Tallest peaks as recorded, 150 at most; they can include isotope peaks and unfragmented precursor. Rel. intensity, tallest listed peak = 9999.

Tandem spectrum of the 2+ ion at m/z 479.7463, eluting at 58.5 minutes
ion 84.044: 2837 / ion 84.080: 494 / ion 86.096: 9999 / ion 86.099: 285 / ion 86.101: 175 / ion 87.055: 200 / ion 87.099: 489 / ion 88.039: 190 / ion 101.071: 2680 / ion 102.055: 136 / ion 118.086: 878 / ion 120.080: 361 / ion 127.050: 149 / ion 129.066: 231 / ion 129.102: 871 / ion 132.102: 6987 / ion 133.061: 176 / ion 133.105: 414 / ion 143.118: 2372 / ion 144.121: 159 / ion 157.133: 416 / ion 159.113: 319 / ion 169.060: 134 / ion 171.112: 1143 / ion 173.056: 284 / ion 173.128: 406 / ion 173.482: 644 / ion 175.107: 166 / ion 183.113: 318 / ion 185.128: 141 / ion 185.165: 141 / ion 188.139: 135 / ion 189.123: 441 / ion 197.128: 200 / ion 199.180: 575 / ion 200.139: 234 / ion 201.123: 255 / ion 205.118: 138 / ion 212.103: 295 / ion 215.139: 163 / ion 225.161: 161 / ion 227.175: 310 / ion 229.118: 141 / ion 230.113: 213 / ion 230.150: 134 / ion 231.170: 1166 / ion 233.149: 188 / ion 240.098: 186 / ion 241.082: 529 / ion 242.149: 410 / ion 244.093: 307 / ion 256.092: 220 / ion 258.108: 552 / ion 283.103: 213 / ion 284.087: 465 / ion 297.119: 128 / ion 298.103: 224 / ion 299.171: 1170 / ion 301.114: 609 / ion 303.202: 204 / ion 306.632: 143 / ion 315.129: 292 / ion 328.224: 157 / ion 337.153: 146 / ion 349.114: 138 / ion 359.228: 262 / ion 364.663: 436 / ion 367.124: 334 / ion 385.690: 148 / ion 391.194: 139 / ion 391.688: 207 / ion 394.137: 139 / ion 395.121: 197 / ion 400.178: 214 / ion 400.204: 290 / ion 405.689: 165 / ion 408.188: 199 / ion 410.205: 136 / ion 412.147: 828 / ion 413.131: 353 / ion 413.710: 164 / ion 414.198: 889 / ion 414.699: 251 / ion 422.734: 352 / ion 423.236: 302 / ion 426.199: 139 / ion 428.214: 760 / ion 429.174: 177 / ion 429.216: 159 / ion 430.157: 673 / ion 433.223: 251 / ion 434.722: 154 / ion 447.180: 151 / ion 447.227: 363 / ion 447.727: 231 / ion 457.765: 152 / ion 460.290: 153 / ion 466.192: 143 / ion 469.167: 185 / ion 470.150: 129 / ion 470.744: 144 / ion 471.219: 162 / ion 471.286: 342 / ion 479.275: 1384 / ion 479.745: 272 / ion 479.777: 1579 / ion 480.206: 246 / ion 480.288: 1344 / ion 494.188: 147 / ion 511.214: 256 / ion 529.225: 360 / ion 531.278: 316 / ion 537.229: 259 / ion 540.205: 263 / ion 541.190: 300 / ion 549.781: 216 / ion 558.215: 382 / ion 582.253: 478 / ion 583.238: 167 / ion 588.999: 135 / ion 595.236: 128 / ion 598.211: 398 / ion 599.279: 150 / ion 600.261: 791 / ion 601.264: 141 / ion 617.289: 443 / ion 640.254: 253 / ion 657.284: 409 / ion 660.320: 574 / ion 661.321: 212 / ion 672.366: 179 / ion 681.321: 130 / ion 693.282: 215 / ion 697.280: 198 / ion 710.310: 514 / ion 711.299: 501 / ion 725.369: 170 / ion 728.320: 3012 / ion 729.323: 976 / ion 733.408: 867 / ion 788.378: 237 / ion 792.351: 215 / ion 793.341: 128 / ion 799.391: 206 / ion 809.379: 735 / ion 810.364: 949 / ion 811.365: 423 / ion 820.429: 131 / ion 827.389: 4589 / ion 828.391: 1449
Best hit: GLQEGDQVL
Match confidence: very strong
PTMs: none | Formula: C40H67N11O16 | Calculated mass: 957.4767 Da | Precursor error: +1.4 ppm | Cleavages seen: 6 of 8 | Protein match: PDZ domain-containing protein 11 (PDZD11, Q5EBL8) | Measured neutral mass: 957.478 Da | Stretches of unproven order: G1-L2, G5-D6
Labelled peaks:
132.102  y1
231.170  y2
359.228  y3
531.278  y5
660.320  y6
788.378  y7
171.112  b2
299.171  b3
428.214  b4
600.261  b6
728.320  b7
827.389  b8
410.205  b4-H2O
582.253  b6-H2O
583.238  b6-NH3
710.310  b7-H2O
711.299  b7-NH3
809.379  b8-H2O
810.364  b8-NH3
143.118  a2
799.391  a8
470.744  parent-H2O²⁺
479.745  parent²⁺
173.056  internal-GD
230.113  internal-QE-CO
240.098  internal-QE-H2O
242.149  internal-LQ
244.093  internal-DQ
258.108  internal-QE
297.119  internal-QEG-H2O
301.114  internal-GDQ
315.129  internal-QEG
430.157  internal-QEGD
84.044  imm(E-H2O)
86.096  imm(L/I)
88.039  imm(D)
101.071  imm(Q)
102.055  imm(E)
133.105  y1 M+1
144.121  a2 M+1
429.216  b4 M+1
601.264  b6 M+1
661.321  y6 M+1
729.323  b7 M+1
811.365  b8-NH3 M+1
828.391  b8 M+1

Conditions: The sample comes from Homo sapiens. Conditions of this sample: run type: fraction series; strain: SK-N-MC expressing HLA-A*02:01; material: cells; health: Ewing sarcoma; treatment: interferon gamma; dose: 100 IU/mL; time: 24 h; extract: HLA class I peptides (bb7.2 immunoprecipitation); fraction: 5. No protease was added before measurement. Data were collected with HCD fragmentation on Orbitrap Fusion.